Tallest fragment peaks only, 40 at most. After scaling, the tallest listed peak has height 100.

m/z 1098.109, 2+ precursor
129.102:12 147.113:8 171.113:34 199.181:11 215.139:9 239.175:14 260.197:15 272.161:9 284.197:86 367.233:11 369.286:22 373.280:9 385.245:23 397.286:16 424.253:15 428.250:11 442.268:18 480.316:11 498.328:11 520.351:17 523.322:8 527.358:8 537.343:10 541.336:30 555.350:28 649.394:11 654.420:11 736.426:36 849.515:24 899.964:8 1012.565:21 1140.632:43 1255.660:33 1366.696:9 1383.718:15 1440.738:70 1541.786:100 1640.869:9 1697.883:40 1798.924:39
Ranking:
* VALITGVTGQDGAYLSEFLLK - 99%
Modifications: none
Calculated monoisotopic mass: 2194.1885 Da
Matched intensity: 87%
From protein: GDP-mannose 4,6-dehydratase (gmd, F0R9U1)
Organism: Cellulophaga lytica
Explained peaks:
129.102 12 y1-H2O
147.113 8 y1
171.113 34 b2
199.181 11 unassigned
215.139 9 int(IT)
239.175 14 unassigned
260.197 15 y2
272.161 9 int(ITG)
284.197 86 b3
367.233 11 unassigned
369.286 22 a4
373.280 9 y3
385.245 23 int(LITG)
397.286 16 b4
424.253 15 unassigned
428.250 11 unassigned
442.268 18 unassigned
480.316 11 b5-H2O
498.328 11 b5
520.351 17 y4
523.322 8 unassigned
527.358 8 a6
537.343 10 b6-H2O
541.336 30 unassigned
555.350 28 b6
649.394 11 y5
654.420 11 b7
736.426 36 y6
849.515 24 y7
899.964 8 y17^2
1012.565 21 y8
1140.632 43 y10
1255.660 33 y11
1366.696 9 y12-NH3
1383.718 15 y12
1440.738 70 y13
1541.786 100 y14
1640.869 9 y15
1697.883 40 y16
1798.924 39 y17

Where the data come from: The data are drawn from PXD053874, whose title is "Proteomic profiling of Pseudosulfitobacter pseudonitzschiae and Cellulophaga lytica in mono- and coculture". The study covers Cellulophaga lytica and Pseudosulfitobacter pseudonitzschiae. Digestion: trypsin. Spectra were recorded on Orbitrap Exploris 480 using HCD fragmentation.